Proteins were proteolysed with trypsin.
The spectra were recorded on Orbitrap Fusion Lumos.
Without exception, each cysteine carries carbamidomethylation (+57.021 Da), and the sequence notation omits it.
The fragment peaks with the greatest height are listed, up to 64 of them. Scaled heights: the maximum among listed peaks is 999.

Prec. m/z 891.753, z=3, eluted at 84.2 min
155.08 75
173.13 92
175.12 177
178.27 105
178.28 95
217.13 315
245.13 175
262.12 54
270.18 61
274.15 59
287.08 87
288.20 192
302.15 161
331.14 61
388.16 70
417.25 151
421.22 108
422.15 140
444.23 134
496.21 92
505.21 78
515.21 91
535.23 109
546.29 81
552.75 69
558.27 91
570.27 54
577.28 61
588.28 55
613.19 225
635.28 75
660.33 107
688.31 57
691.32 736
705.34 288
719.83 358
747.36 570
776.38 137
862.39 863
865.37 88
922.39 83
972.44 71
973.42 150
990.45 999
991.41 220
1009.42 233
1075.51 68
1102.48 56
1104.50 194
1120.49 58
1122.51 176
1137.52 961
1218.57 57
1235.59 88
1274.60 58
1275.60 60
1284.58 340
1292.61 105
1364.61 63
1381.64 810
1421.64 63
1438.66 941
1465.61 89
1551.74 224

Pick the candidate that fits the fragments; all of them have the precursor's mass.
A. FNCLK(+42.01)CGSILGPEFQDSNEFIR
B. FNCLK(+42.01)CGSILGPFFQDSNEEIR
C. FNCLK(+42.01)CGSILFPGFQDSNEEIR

Candidate B. The number of matched b and y ions is 20 for A, 27 for B and 23 for C.

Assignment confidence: 0.90
Ion assignments:
ion	m/z
int GP	155.08
y1	175.12
int PF-CO	217.13
int PF	245.13
b2	262.12
y2	288.20
int GPF	302.15
int K(+42.01)C	331.14
int NCL	388.16
y3	417.25
b3	422.15
int CLK(+42.01)	444.23
b8-H2O^2	496.21
b8^2	505.21
b4	535.23
y4	546.29
b9-H2O^2	552.75
int NCLK(+42.01)	558.27
int PFFQD	635.28
y5	660.33
b5-NH3	688.31
y11^2	691.32
b5	705.34
y12^2	719.83
y6	747.36
y13^2	776.38
y7	862.39
b6	865.37
b7	922.39
y8-H2O	972.44
y8-NH3	973.42
y8	990.45
b8-H2O	991.41
b8	1009.42
b9-H2O	1104.50
y9-NH3	1120.49
b9	1122.51
y9	1137.52
b10-NH3	1218.57
b10	1235.59
b11-H2O	1274.60
b11-NH3	1275.60
y10	1284.58
b11	1292.61
y11-NH3	1364.61
y11	1381.64
y12-NH3	1421.64
y12	1438.66
y13	1551.74